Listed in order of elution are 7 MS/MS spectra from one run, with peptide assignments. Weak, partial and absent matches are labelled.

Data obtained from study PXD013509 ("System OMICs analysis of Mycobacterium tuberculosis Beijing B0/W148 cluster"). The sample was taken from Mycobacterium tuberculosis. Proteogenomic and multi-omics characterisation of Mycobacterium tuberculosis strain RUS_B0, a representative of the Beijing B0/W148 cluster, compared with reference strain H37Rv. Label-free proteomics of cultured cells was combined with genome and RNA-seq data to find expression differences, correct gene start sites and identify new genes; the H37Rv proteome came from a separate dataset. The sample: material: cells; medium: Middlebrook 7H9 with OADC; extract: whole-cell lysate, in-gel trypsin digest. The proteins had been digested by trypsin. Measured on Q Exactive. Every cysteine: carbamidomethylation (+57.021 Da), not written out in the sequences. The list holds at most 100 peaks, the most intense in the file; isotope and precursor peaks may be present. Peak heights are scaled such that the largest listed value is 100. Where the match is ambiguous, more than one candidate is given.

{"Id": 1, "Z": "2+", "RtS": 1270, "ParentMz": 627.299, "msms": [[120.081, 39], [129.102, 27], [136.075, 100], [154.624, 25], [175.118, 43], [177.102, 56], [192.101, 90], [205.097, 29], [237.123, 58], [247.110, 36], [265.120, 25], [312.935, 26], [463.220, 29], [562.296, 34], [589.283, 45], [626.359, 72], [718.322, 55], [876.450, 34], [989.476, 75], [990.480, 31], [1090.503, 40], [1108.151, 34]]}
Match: YTSALENYHR
Conf.: 90%
Elemental formula: C55H80N16O18
Calculated mass: 1252.5836 Da
Explained intensity: 47%
Ions assigned:
y1: 175.118
y4: 589.283
y5: 718.322
y8: 989.476
b2: 265.120
b2-H2O: 247.110
a2: 237.123
immonium Y: 136.075
y8 13C: 990.480

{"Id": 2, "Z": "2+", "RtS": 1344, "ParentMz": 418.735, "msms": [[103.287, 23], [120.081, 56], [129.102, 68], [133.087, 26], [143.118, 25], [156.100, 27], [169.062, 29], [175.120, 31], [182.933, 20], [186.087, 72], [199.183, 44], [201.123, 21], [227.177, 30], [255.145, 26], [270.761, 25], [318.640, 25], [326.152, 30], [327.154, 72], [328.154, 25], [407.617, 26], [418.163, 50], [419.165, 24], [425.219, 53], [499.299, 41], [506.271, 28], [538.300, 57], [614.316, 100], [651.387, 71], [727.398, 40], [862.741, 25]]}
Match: GQLLYSR
Conf.: 99%
Elemental formula: C37H61N11O11
Calculated mass: 835.4552 Da
Explained intensity: 26%
Ions assigned:
y1: 175.120
y3: 425.219
y4: 538.300
y5: 651.387
b2: 186.087
b2-NH3: 169.062

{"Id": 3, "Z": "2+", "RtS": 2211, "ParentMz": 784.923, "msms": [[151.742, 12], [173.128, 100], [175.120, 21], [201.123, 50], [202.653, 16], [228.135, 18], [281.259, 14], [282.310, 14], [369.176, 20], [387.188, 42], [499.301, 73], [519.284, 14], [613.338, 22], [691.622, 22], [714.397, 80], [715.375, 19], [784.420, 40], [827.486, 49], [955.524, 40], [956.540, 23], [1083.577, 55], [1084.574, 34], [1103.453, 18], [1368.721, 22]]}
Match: TVADVQQITNPNLR
Conf.: 99%
Elemental formula: C66H113N21O23
Calculated mass: 1567.8318 Da
Explained intensity: 77%
Ions assigned:
y1: 175.120
y4: 499.301
y5: 613.338
y6: 714.397
y7: 827.486
y8: 955.524
y9: 1083.577
y12: 1368.721
b2: 201.123
b4: 387.188
b4-H2O: 369.176
a2: 173.128
internal-VQ: 228.135
y9 13C: 1084.574

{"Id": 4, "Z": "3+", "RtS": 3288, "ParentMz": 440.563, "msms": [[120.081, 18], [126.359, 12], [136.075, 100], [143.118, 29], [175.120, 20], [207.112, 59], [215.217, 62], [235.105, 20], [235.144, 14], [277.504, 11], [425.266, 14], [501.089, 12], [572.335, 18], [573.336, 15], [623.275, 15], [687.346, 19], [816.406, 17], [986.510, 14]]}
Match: AYVGLEDFLHR
Conf.: 99%
Elemental formula: C61H90N16O17
Calculated mass: 1318.6670 Da
Explained intensity: 60%
Ions assigned:
y1: 175.120
y3: 425.266
y4: 572.335
y6: 816.406
y8: 986.510
b2: 235.105
a2: 207.112
immonium F: 120.081
immonium Y: 136.075

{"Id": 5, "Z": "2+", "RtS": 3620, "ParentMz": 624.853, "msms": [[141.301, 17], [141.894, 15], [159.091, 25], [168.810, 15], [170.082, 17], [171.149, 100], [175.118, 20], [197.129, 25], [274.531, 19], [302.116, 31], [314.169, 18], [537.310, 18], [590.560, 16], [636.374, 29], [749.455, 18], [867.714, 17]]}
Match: VVDWLVDKFK
Conf.: 90%
Elemental formula: C61H93N13O15
Calculated mass: 1247.6914 Da
Explained intensity: 60%
Ions assigned:
y4: 537.310
y5: 636.374
y6: 749.455
b3: 314.169
a2: 171.149
internal-DW: 302.116
immonium W: 159.091

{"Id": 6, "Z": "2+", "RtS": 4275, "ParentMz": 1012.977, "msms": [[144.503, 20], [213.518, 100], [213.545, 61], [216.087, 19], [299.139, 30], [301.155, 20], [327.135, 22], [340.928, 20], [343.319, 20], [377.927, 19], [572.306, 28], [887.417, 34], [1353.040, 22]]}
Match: YYAENAEALLADEPADAAK
Conf.: 60%
Runners-up: none of these (40%)
Ions assigned:
y6: 572.306
y9: 887.417
b2: 327.135
a2: 299.139

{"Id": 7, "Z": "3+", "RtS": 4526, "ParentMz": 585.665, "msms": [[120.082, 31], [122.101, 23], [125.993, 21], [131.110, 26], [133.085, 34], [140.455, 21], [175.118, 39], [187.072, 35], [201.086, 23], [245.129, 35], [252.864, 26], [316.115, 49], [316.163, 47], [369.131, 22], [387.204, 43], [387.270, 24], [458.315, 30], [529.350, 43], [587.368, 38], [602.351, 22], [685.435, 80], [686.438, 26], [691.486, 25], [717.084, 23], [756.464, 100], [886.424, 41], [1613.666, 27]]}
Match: ADEALPFAAIAVGAALVR
Conf.: 98%
Elemental formula: C80H131N21O23
Calculated mass: 1753.9727 Da
Explained intensity: 68%
Ions assigned:
y1: 175.118
y3: 387.270
y4: 458.315
y5: 529.350
y7: 685.435
y8: 756.464
b2: 187.072
b3: 316.115
b9: 886.424
internal-EA: 201.086
internal-PF: 245.129
internal-PFA: 316.163
internal-PFAA: 387.204
immonium F: 120.082
y7 13C: 686.438